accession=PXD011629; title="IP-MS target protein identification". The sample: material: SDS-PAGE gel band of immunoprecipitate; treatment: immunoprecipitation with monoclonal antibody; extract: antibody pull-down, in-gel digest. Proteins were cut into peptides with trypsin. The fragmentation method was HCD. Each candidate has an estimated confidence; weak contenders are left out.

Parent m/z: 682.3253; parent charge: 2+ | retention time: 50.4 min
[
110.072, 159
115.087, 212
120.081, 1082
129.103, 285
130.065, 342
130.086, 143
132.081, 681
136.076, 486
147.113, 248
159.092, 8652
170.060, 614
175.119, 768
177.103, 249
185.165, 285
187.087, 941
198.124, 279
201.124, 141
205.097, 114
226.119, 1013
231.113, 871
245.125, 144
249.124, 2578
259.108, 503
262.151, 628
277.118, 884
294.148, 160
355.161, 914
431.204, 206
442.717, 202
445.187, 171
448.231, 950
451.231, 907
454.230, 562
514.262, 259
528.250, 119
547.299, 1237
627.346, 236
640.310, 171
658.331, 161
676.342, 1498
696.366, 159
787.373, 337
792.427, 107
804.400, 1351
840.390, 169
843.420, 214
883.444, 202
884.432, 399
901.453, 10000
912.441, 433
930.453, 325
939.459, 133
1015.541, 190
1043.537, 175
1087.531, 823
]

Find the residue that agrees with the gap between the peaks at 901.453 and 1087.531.
Gap: 186.078 | Match: tryptophan (W) | Residue mass: 186.079

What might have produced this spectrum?
EFWPQEVWSR
Est. probability: 0.99

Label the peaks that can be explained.
Imm-F: 120.081
Imm-W: 159.092
y1: 175.119
int. PQ-CO: 198.124
int. PQ: 226.119
y2-NH3: 245.125
a2: 249.124
b2-H2O: 259.108
y2: 262.151
b2: 277.118
int. PQE: 355.161
y3-NH3: 431.204
y7-NH3 2+: 442.717
b3-H2O: 445.187
y3: 448.231
y7 2+: 451.231
int. PQEV: 454.230
y4: 547.299
int. PQEVW: 640.310
y5-H2O: 658.331
y5: 676.342
y6-NH3: 787.373
y6: 804.400
y7-H2O: 883.444
y7-NH3: 884.432
y7: 901.453
y8: 1087.531
Probably mixed in: RLEDLSESIVNDFAYM(ox)K/3 at m/z 682.67, with y1 147.113, y2 294.148, b4 514.262, y4 528.250, b5 627.346, b7 843.420, b8 930.453, b9 1043.537